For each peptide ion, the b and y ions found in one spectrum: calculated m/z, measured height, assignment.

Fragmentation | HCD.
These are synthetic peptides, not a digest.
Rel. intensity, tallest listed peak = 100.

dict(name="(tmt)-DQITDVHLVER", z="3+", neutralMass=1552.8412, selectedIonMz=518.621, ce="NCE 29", ions=[(175.1190, 11, "y1"), (304.1616, 4, "y2"), (327.1901, 69, "y5(2+)"), (345.1971, 5, "b1"), (376.7243, 76, "y6(2+)"), (403.2299, 30, "y3"), (434.2378, 3, "y7(2+)"), (473.2557, 23, "b2"), (484.7616, 5, "y8(2+)"), (516.3140, 79, "y4"), (519.7745, 40, "b7(2+)"), (576.3165, 12, "b8(2+)"), (586.3398, 18, "b3"), (625.8508, 5, "b9(2+)"), (653.3729, 39, "y5"), (687.3875, 5, "b4"), (690.3721, 4, "b10(2+)"), (752.4413, 7, "y6"), (802.4144, 100, "b5"), (867.4683, 13, "y7"), (901.4828, 41, "b6"), (968.5160, 8, "y8")])

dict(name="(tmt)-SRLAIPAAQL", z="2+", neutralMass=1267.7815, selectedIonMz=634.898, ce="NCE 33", ions=[(132.1019, 3, "y1"), (260.1605, 11, "y2"), (331.1976, 4, "y3"), (385.7579, 10, "b5(2+)"), (434.2843, 10, "b6(2+)"), (469.8029, 23, "b7(2+)"), (473.3033, 2, "b2"), (499.2875, 22, "y5"), (505.3214, 41, "b8(2+)"), (569.3507, 100, "b9(2+)"), (586.3874, 1, "b3"), (612.3715, 3, "y6"), (657.4245, 5, "b4"), (770.5086, 27, "b5"), (938.5984, 11, "b7"), (1009.6356, 23, "b8"), (1137.6942, 2, "b9")])

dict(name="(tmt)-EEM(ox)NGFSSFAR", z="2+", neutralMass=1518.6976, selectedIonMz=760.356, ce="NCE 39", ions=[(175.1190, 100, "y1"), (246.1561, 10, "y2"), (359.2128, 72, "b1"), (393.2245, 13, "y3"), (480.2565, 15, "y4"), (488.2554, 56, "b2"), (567.2885, 11, "y5"), (635.2908, 7, "b3"), (714.3569, 13, "y6"), (771.3784, 15, "y7"), (806.3552, 11, "b5"), (885.4213, 23, "y8"), (953.4236, 5, "b6"), (1127.4877, 3, "b8")])

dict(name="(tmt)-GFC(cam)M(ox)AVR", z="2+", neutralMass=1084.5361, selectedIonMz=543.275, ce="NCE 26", ions=[(175.1190, 100, "y1"), (274.1874, 4, "y2"), (287.1917, 5, "b1"), (345.2245, 6, "y3"), (434.2601, 4, "b2"), (594.2907, 5, "b3"), (652.2905, 5, "y5"), (741.3261, 11, "b4"), (799.3589, 5, "y6"), (812.3632, 38, "b5"), (911.4316, 49, "b6")])

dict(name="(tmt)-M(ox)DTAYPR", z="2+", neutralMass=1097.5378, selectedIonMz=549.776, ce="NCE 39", ions=[(175.1190, 40, "y1"), (272.1717, 24, "y2"), (377.2056, 3, "b1"), (435.2350, 7, "y3"), (492.2325, 13, "b2"), (506.2722, 26, "y4"), (593.2802, 4, "b3"), (607.3198, 100, "y5"), (664.3173, 20, "b4"), (722.3468, 31, "y6"), (827.3807, 18, "b5"), (924.4334, 2, "b6")])

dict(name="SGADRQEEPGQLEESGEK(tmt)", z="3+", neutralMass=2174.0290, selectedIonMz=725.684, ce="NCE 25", ions=[(145.0608, 2, "b2"), (216.0979, 1, "b3"), (325.1895, 2, "y4(2+)"), (331.1248, 2, "b4"), (376.2757, 24, "y1"), (389.7108, 2, "y5(2+)"), (454.2321, 7, "y6(2+)"), (487.2259, 2, "b5"), (505.3183, 18, "y2"), (510.7742, 10, "y7(2+)"), (514.2256, 5, "b10(2+)"), (562.3398, 54, "y3"), (578.2549, 51, "b11(2+)"), (615.2845, 4, "b6"), (634.7969, 43, "b12(2+)"), (649.3718, 68, "y4"), (651.8406, 58, "y10(2+)"), (699.3182, 31, "b13(2+)"), (744.3271, 12, "b7"), (763.8395, 27, "b14(2+)"), (778.4144, 52, "y5"), (807.3555, 19, "b15(2+)"), (835.8663, 7, "b16(2+)"), (873.3697, 100, "b8"), (900.3876, 5, "b17(2+)"), (907.4570, 40, "y6"), (1020.5411, 17, "y7"), (1027.4440, 9, "b10"), (1155.5026, 30, "b11"), (1268.5865, 12, "b12"), (1397.6292, 5, "b13")])

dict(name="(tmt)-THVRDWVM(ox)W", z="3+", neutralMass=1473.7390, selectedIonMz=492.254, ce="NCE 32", ions=[(205.0972, 14, "y1"), (234.6420, 1, "b2(2+)"), (331.2179, 2, "b1"), (352.1326, 7, "y2"), (362.2268, 3, "b4(2+)"), (419.7403, 45, "b5(2+)"), (468.2768, 4, "b2"), (512.7799, 65, "b6(2+)"), (562.3141, 100, "b7(2+)"), (567.3452, 1, "b3"), (635.8318, 41, "b8(2+)"), (838.4733, 2, "b5"), (1024.5526, 4, "b6"), (1123.6210, 3, "b7")])

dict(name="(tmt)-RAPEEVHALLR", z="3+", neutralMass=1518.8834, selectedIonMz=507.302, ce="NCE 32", ions=[(175.1190, 100, "y1"), (193.6393, 10, "b1(2+)"), (229.1579, 7, "b2(2+)"), (288.2030, 6, "y2"), (305.1952, 40, "y5(2+)"), (342.2055, 20, "b4(2+)"), (354.7294, 13, "y6(2+)"), (386.2713, 4, "b1"), (401.2871, 13, "y3"), (406.7268, 62, "b5(2+)"), (456.2610, 25, "b6(2+)"), (472.3242, 47, "y4"), (524.7905, 50, "b7(2+)"), (532.2984, 14, "y9(2+)"), (560.3090, 70, "b8(2+)"), (609.3831, 43, "y5"), (616.8511, 59, "b9(2+)"), (673.3931, 33, "b10(2+)"), (708.4515, 21, "y6"), (812.4464, 22, "b5"), (837.4941, 14, "y7"), (911.5148, 14, "b6"), (1063.5895, 9, "y9")])

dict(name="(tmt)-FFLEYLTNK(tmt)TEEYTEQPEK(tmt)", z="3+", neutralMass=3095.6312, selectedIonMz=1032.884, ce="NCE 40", ions=[(376.2757, 56, "y1"), (377.2386, 59, "b1"), (430.2398, 1, "y5(2+)"), (505.3183, 8, "y2"), (524.3070, 56, "b2"), (602.3711, 100, "y3"), (637.3911, 32, "b3"), (730.4297, 11, "y4"), (766.4337, 70, "b4"), (807.9684, 8, "b9(2+)"), (858.4922, 6, "b10(2+)"), (859.4723, 12, "y5"), (920.4907, 4, "y11(2+)"), (923.0135, 9, "b11(2+)"), (929.4970, 39, "b5"), (960.5200, 15, "y6"), (977.5121, 3, "y12(2+)"), (987.5349, 14, "b12(2+)"), (1028.0360, 3, "y13(2+)"), (1042.5811, 20, "b6"), (1069.0665, 6, "b13(2+)"), (1084.5780, 2, "y14(2+)"), (1119.5903, 4, "b14(2+)"), (1123.5833, 10, "y7"), (1143.6288, 10, "b7"), (1166.1096, 2, "y15(2+)"), (1184.1117, 4, "b15(2+)"), (1230.6310, 2, "y16(2+)"), (1248.1410, 2, "b16(2+)"), (1252.6259, 6, "y8"), (1257.6716, 5, "b8"), (1361.1886, 2, "b18(2+)"), (1381.6685, 5, "y9"), (1482.7162, 4, "y10")])